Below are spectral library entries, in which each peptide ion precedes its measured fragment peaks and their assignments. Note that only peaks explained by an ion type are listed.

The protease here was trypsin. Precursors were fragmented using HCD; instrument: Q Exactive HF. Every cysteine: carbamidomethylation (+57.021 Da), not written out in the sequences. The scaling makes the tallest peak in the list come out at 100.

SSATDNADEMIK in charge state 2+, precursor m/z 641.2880
102.055 36 imm. E
129.102 28 y1-H2O
130.086 36 y1-NH3
131.082 12 internal SA-CO
145.097 21 internal AT-CO
147.077 90 a2
147.113 77 y1
155.083 12 internal AT-H2O
157.061 100 b2-H2O
159.076 27 internal SA
173.092 39 internal AT
175.072 69 b2
228.099 66 b3-H2O
260.122 13 internal SAT
260.197 33 y2
329.146 13 b4-H2O
391.238 24 y3
502.264 13 y4-H2O
510.227 13 y9-NH3^2
520.280 22 y4
635.305 26 y5
706.342 17 y6
820.386 48 y7
935.411 85 y8
1107.489 32 y10
1281.569 15 prec
Confidence in the match: 99%

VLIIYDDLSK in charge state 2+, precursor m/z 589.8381
129.102 7 y1-H2O
136.076 35 imm. Y
147.113 6 y1
173.128 3 internal LS-CO
185.165 100 a2
199.180 39 internal LI-CO
201.123 5 internal LS
213.160 85 b2
216.134 5 y2-H2O
227.175 17 internal LI
234.145 20 y2
249.160 5 internal IY-CO
277.154 5 internal IY
326.243 12 b3
347.228 11 y3
394.124 19 internal YDD
462.257 11 y4
507.208 15 internal IYDD
577.283 11 y5
740.345 48 y6
853.429 44 y7
966.513 37 y8
1079.599 5 y9
Confidence in the match: 99%